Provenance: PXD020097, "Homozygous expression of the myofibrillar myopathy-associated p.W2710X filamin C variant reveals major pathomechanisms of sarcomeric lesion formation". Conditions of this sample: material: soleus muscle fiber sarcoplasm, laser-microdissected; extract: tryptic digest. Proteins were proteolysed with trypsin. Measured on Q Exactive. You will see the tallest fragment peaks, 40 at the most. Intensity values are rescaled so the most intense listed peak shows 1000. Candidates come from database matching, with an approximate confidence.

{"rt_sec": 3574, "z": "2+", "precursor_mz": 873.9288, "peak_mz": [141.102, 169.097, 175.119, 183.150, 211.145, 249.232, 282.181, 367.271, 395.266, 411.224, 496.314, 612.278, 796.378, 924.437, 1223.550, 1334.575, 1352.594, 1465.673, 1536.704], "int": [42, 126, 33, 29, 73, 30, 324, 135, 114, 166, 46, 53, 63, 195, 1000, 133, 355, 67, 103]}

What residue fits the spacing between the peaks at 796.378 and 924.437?
It works out to 128.059, which fits glutamine (Q) (residue mass 128.059).

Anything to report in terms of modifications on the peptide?
Yes, namely carbamidomethylation on C14.

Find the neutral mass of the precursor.
From (m/z − 1.00728) × 2 we get 1745.843 Da.

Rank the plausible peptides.
LPAIEPSDQGQYLC[Carbamidomethyl]R
ID confidence: secure

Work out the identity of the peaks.
ion	m/z
internal PA-CO	141.102
internal PA	169.097
y1	175.119
a2	183.150
b2	211.145
b3	282.181
a4	367.271
b4	395.266
internal PAIE	411.224
y10 2+	612.278
y6	796.378
y7	924.437
y10	1223.550
y11-H2O	1334.575
y11	1352.594
y12	1465.673
y13	1536.704

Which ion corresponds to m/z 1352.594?
What appears at m/z 1352.594 is y11, namely the last 11 residues (EPSDQGQYLCR), charge 1+.